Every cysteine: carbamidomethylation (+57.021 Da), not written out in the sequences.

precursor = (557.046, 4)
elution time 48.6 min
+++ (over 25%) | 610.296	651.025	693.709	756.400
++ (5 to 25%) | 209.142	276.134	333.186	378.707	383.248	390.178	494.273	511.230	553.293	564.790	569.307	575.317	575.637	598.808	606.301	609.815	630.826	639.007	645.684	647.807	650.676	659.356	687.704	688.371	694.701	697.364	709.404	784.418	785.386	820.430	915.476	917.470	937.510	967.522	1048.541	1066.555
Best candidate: FQNIRPIDIDEKPFEHVK (fairly confident)
Modifications: none
Share of listed intensity explained: 38%
Cleavages seen: 5 of 17
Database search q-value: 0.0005
Identified fragments: 756.400 b6 | 610.296 int(PFEHV) | 564.790 y9^2 | 659.356 b5 | 276.134 b2 | 390.178 b3 | 650.676 y16^3 | 378.707 b6^2 | 494.273 y4-18

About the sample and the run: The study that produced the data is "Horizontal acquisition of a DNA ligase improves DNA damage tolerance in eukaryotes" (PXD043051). The sample analysed here came from Adineta vaga. Sample conditions: material: whole animal soluble protein extract. Cleavage enzyme: trypsin. Mass spectrometer: timsTOF Pro.